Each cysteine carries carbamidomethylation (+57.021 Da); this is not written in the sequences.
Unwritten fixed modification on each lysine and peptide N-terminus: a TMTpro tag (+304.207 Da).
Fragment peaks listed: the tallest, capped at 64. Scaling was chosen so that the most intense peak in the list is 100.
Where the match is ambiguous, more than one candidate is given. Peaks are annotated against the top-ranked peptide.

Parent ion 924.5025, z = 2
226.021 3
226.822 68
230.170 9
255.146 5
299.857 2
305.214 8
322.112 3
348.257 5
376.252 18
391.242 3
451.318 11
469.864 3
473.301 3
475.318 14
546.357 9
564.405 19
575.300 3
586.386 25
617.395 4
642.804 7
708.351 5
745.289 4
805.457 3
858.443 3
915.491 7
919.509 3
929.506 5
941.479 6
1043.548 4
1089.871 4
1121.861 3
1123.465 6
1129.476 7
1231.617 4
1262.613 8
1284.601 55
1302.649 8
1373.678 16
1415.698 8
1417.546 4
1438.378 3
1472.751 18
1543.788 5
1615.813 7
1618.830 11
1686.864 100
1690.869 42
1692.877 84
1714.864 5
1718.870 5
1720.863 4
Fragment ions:
y1: 451.318
y2: 564.405
y5: 929.506
y6: 1043.548
y8: 1231.617
y9: 1302.649
y10: 1373.678
y11: 1472.751
b1: 376.252
b2: 475.318
b3: 546.357
b4: 617.395
b6: 805.457
b7: 919.509
b10: 1284.601
a1: 348.257
prec-H2O^2: 915.491
tag ion: 305.214
Possible identities:
1) AVAAGMNPMDLK plus a sodium ion in place of a proton (+21.982 Da), site not determined (confidence 0.90)

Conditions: For digestion, trypsin was used. Instrument = Orbitrap Fusion Lumos.